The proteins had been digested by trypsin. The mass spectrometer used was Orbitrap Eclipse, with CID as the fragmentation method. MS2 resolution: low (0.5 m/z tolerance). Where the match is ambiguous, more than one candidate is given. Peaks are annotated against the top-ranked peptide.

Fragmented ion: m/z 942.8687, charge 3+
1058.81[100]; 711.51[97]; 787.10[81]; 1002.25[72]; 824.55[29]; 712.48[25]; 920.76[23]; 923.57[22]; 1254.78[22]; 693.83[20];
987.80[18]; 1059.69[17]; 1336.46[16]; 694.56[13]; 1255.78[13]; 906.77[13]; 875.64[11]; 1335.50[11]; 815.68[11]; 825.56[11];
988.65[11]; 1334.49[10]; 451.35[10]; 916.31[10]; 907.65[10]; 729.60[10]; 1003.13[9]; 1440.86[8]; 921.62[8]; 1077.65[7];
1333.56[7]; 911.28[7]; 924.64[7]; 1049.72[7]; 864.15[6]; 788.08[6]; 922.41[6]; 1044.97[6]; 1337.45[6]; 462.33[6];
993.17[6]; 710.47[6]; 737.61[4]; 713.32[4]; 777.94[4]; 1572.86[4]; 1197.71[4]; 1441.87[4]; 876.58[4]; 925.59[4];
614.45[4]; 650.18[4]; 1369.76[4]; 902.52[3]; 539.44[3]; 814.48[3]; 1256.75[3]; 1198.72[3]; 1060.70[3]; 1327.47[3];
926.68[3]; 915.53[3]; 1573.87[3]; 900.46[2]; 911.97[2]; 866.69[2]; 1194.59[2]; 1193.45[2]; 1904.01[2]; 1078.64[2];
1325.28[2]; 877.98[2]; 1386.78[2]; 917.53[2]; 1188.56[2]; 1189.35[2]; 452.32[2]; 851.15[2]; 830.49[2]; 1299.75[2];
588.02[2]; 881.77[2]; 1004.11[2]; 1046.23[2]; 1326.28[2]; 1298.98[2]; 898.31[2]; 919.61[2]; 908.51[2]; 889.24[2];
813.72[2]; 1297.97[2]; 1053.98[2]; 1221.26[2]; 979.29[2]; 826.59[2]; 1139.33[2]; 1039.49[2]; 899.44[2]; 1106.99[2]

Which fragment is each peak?
  451.35 y1 +K[TMTpro]
  614.45 y2 +Y
  711.51 y3 +P
  824.55 y4 +L
  987.80 y5 +Y
  1197.71 y7 +PL
  1254.78 y8 +G
  1440.86 y10 +AD
  875.64 y13^2 +PPD
  1904.01 y15 +PG
  737.61 b1 +[TMTpro]-K[TMTpro]
  923.57 b3 +GE
  462.33 b3^2
  1077.65 b5 +PG
  539.44 b5^2
  588.02 b6^2 +P
  1386.78 b8 +PD
  693.83 b8^2
  729.60 b9^2 +A
  1572.86 b10 +D
  787.10 b10^2
  815.68 b11^2 +G
  864.15 b12^2 +P
  920.76 b13^2 +L
  1002.25 b14^2 +Y
  1058.81 b15^2 +L
  452.32 y1 isotope
  712.48 y3 isotope
  825.56 y4 isotope
  924.64 b3 isotope
  988.65 y5 isotope
  1078.64 b5 isotope
  1198.72 y7 isotope
  1255.78 y8 isotope
  1441.87 y10 isotope
  1573.87 b10 isotope

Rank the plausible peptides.
* [TMTpro]-K[TMTpro]GEPGPPDADGPLYLPYK[TMTpro], 99%

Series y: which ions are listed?
y1, y2, y3, y4, y5, y7, y8, y10, y13 and y15.

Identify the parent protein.
Ribosome-binding protein 1 (RRBP1, Q9P2E9), residues 634 to 651.